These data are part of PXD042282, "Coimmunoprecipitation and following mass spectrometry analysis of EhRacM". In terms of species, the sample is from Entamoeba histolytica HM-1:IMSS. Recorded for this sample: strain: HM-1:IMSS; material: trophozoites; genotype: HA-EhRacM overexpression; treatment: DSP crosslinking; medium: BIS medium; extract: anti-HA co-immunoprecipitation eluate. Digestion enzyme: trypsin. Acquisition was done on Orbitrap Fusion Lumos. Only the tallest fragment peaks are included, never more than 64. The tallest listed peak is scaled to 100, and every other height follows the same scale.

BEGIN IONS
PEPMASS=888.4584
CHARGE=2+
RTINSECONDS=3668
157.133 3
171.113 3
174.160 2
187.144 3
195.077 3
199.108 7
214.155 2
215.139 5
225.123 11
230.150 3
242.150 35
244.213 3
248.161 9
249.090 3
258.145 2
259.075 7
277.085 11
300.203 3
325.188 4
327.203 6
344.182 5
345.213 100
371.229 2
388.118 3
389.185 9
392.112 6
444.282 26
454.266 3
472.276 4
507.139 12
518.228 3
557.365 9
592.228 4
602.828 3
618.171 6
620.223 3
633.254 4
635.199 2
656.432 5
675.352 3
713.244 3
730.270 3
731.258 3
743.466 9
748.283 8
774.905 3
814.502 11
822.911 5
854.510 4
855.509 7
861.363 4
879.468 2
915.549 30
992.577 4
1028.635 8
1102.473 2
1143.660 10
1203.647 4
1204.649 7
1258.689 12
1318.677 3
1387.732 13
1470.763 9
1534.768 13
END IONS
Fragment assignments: y2 +TK 248.161, y3 +P 345.213, y4 +V 444.282, y5 +I 557.365, y6 +V 656.432, y7 +S 743.466, y8 +A 814.502, y9 +T 915.549, y10 +I 1028.635, y11 +D 1143.660, y12 +D 1258.689, y13 +E 1387.732, y14 +M[Oxidation] 1534.768, b2 +LQ 242.150, b3 +M[Oxidation] 389.185, b4 +E 518.228, b5 +D 633.254, b6 +D 748.283, b7 +I 861.363, y2-H2O 230.150, y3-H2O 327.203, y14-CH4SO 1470.763, y15-H2O^2 822.911, b2-NH3 225.123, b3-CH4SO 325.188, b6-H2O 730.270, b6-NH3 731.258, b10-H2O 1102.473, a2 214.155, int(PT-CO) 171.113, int(IT-CO) 187.144, int(PT) 199.108, int(IT) 215.139, int(M[Oxidation]E-CO) 249.090, int(ASV) 258.145, int(M[Oxidation]E-H2O) 259.075, int(M[Oxidation]E) 277.085, int(ASVI) 371.229, int(M[Oxidation]ED) 392.112, int(M[Oxidation]EDD) 507.139
Hits:
#1 LQM[Oxidation]EDDITASVIVPTK, probability 99%
Modified residues: oxidation on M3
Chemical formula: C76H130N18O28S
Calculated mass: 1774.9023 Da
Mass error: -0.0 ppm
Intensity explained: 83%
Backbone bonds with an ion: 13 of 15
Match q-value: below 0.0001
Observed mass: 1774.902 Da
Residues the ladder does not order: L1-Q2, T15-K16